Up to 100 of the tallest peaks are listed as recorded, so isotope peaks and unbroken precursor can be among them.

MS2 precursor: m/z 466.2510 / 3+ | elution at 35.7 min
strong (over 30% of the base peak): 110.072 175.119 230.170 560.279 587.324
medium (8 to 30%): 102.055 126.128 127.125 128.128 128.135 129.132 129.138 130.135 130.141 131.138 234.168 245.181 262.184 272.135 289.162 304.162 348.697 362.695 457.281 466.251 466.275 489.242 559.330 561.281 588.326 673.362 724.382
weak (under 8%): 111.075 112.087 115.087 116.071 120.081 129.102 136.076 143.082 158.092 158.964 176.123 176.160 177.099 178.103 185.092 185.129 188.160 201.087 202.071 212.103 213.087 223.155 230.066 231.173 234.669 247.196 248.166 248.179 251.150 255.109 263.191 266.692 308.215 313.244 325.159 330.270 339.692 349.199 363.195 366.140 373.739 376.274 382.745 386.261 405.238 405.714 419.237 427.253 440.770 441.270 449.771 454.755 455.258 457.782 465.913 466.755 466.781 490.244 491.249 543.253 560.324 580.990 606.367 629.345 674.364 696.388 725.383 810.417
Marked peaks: 175.12 = y1, 289.16 = y2, 489.24 = y4, 560.28 = y5, 673.36 = y6, 810.42 = y7, 405.71 = y7^2, 587.32 = b2, 724.38 = b3, 362.70 = b3^2, 419.24 = b4^2, 454.76 = b5^2, 158.09 = y1-NH3, 272.14 = y2-NH3, 543.25 = y5-NH3, 559.33 = a2, 696.39 = a3, 466.25 = precursor^3, 115.09 = int AA-CO, 143.08 = int AA, 185.13 = int LA, 201.09 = int AE, 223.16 = int HL-CO, 251.15 = int HL, 102.06 = imm. E, 110.07 = imm. H, 112.09 = imm. R-NH3, 230.17 = intact tag, 126.13 = reporter, 127.13 = reporter, 128.13 = reporter, 128.14 = reporter, 129.13 = reporter, 129.14 = reporter, 130.14 = reporter, 130.14 = reporter, 131.14 = reporter, 111.08 = imm. H M+1, 176.12 = y1 M+1, 231.17 = intact tag M+1, 363.20 = b3^2 M+1, 455.26 = b5^2 M+1, 490.24 = y4 M+1, 561.28 = y5 M+1, 588.33 = b2 M+1, 674.36 = y6 M+1, 725.38 = b3 M+1
Proposed peptide: [TMT6plex]-EK[Succinyl]HLAAENR, probability 85%
Molecular formula: C56[13C]4H98N17[15N]O20
Mass error: +0.2 ppm
Bonds covered: 6 of 8
Protein: Myosin-9 (Myh9, Q8VDD5)
Location: 859-867
Precursor neutral mass: 1395.731 Da
Residues the ladder does not order: E1-K2, A6-E7

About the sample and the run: The material is from Mus musculus. Sample details: material: CD4+ T cell blasts; extract: streptavidin affinity purification; mixed: p110δ-AviTag vs control pull-down, unstimulated vs TCR-stimulated. Digested with trypsin. Acquisition: HCD on Q Exactive Plus.